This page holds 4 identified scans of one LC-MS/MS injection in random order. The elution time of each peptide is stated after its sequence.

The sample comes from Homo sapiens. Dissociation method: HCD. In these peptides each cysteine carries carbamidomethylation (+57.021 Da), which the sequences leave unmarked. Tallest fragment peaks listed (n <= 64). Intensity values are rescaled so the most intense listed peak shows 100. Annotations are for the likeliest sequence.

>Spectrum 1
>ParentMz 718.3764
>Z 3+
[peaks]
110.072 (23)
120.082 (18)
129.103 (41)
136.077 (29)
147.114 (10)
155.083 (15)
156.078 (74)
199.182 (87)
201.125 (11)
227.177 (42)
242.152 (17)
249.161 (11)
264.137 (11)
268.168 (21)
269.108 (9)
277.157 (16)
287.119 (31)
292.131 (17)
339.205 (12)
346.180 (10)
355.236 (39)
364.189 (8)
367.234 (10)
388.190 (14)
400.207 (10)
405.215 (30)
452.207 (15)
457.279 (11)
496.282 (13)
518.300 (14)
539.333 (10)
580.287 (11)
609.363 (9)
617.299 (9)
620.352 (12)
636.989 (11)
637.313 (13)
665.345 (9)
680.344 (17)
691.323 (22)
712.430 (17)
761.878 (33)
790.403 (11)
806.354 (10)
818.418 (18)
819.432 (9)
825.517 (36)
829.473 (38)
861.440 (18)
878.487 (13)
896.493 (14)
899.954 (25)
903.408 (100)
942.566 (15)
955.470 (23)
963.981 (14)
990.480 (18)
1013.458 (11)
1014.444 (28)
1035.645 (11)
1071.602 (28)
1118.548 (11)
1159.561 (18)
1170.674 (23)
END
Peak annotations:
y(1) +H	156.08
y(2) +M	287.12
y(3) +L	400.21
y(6) +GSF	691.32
y(7) +D	806.35
y(8) +P	903.41
y(8)^2	452.21
y(10) +KQ	1159.56
y(10)^2	580.29
y(12)^2 +SL	680.34
y(13)^2 +Y	761.88
y(14)^2 +L	818.42
y(15)^2 +Y	899.95
y(16)^2 +Q	963.98
b(2) +LL	227.18
b(3) +Q	355.24
b(4) +Y	518.30
y(2)-18	269.11
y(9)-18	1013.46
y(9)-17	1014.44
y(16)-17^2	955.47
a(2)	199.18
internal SL	201.13
internal LQ	242.15
internal YL-28	249.16
internal QY-28	264.14
internal YL	277.16
internal QY	292.13
internal LYS-18	346.18
internal LYS	364.19
internal LQY	405.22
internal SLKQ	457.28
internal PDGSFL	617.30
imm H	110.07
imm F	120.08
imm Y	136.08
Peptide call: LLQYLYSLKQPDGSFLMH
ID confidence: very high, 99%
Could also be: none close
Retention time: 54.3 min

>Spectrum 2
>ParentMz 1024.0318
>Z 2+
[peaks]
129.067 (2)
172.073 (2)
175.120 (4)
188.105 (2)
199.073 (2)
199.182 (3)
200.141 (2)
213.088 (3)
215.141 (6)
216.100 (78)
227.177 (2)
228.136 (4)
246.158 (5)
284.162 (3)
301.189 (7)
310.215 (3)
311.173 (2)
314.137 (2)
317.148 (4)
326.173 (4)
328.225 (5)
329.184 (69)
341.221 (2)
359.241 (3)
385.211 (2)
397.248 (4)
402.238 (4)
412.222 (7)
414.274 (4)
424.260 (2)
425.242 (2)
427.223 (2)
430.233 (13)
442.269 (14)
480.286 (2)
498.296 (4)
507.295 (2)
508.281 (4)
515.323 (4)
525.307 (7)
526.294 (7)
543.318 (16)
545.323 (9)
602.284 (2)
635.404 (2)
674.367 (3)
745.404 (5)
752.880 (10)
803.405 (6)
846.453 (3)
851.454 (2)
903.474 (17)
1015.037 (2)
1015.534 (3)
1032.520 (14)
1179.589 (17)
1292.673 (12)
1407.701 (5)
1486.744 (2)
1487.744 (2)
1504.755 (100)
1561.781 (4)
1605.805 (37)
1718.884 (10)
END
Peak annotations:
y(1) +R	175.12
y(2) +A	246.16
y(3) +I	359.24
y(4) +W	545.32
y(5) +E	674.37
y(6) +A	745.40
y(7) +T	846.45
y(8) +G	903.47
y(9) +E	1032.52
y(10) +F	1179.59
y(11) +L	1292.67
y(12) +D	1407.70
y(13) +P	1504.76
y(13)^2	752.88
y(14) +T	1605.81
y(14)^2	803.41
y(15) +I	1718.88
b(2) +TN	216.10
b(3) +I	329.18
b(4) +I	442.27
b(5) +T	543.32
y(13)-18	1486.74
b(2)-17	199.07
b(3)-18	311.17
b(4)-18	424.26
b(4)-17	425.24
b(5)-18	525.31
b(5)-17	526.29
b(8)-17	851.45
a(2)	188.11
a(3)	301.19
a(4)	414.27
a(5)	515.32
p-18^2	1015.04
internal II-28	199.18
internal NI-28	200.14
internal PD	213.09
internal IT	215.14
internal II	227.18
internal NI	228.14
internal IIT-18	310.22
internal TPD	314.14
internal PDL	326.17
internal IIT	328.23
internal NII	341.22
internal ITPD	427.22
internal PDLFE	602.28
p-18^2 isotope	1015.53
y(13)-18 isotope	1487.74
Peptide call: TNIITPDLFEGTAEWIAR
ID confidence: very high, 99%
Could also be: none close
Retention time: 60.1 min

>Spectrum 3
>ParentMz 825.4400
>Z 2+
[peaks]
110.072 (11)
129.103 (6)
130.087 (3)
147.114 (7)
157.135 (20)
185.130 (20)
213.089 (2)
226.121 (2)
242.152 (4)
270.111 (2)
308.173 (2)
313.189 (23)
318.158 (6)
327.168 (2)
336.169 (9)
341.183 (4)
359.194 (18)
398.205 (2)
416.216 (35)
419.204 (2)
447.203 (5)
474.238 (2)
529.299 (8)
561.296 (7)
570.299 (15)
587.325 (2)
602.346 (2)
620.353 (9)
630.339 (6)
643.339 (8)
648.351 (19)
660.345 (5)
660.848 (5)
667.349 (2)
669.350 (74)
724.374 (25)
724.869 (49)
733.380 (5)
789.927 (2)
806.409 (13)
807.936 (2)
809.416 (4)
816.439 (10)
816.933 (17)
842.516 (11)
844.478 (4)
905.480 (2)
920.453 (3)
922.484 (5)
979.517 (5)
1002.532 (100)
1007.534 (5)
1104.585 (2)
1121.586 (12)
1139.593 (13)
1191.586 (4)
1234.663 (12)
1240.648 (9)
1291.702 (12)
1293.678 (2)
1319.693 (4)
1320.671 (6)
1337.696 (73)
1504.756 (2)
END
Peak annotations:
y(1) +K	147.11
y(3) +PD	359.19
y(4) +G	416.22
y(5) +I	529.30
y(6) +N	643.34
y(7) +Y	806.41
y(8) +V	905.48
y(9) +P	1002.53
y(10) +H	1139.59
y(10)^2	570.30
y(11) +T	1240.65
y(12) +P	1337.70
y(12)^2	669.35
y(13)^2 +Q	733.38
y(14)^2 +L	789.93
b(2) +AL	185.13
b(3) +Q	313.19
b(6) +PTH	648.35
b(8) +PV	844.48
b(9) +Y	1007.53
b(10) +N	1121.59
b(10)^2	561.30
b(11) +I	1234.66
b(12) +G	1291.70
y(1)-18	129.10
y(1)-17	130.09
y(3)-18	341.18
y(4)-18	398.21
y(12)-18	1319.69
y(12)-17	1320.67
y(12)-18^2	660.35
y(13)-18^2	724.37
y(13)-17^2	724.87
b(6)-18	630.34
a(2)	157.14
a(6)	620.35
p-18^2	816.44
p-17^2	816.93
internal PD	213.09
internal QP	226.12
internal LQ	242.15
internal GPD	270.11
internal PTH-18	318.16
internal QPT	327.17
internal PTH	336.17
internal PVYN	474.24
internal PVYNI	587.33
imm H	110.07
y(12)-18^2 isotope	660.85
Peptide call: ALQPTHPVYNIGPDK
ID confidence: very high, 99%
Could also be: none close
Retention time: 36.4 min

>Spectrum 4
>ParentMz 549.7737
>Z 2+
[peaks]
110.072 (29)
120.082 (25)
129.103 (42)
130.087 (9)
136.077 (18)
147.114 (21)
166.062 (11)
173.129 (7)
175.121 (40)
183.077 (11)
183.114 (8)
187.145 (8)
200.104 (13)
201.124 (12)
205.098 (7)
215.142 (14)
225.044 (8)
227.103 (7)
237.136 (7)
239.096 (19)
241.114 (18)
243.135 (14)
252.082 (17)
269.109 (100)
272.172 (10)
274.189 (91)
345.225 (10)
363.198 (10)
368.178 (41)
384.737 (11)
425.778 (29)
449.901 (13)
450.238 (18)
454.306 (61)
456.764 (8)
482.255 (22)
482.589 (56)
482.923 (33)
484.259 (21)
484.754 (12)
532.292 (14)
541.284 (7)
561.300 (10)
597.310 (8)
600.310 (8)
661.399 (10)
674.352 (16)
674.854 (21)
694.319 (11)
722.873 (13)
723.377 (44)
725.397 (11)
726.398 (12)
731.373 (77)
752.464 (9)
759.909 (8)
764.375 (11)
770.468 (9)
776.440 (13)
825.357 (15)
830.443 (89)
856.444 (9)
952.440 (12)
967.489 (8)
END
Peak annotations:
y(1) +R	175.12
y(2) +V	274.19
y(6)	674.35
y(7) +G	731.37
y(8) +V	830.44
y(9)^2 +H	484.26
b(2) +MH	269.11
b(3) +V	368.18
b(8)	825.36
a(2)	241.11
internal HV	237.14
imm H	110.07
Peptide call: MHVGGEVDVR
ID confidence: very high, 99%
Could also be: none close
Retention time: 35.8 min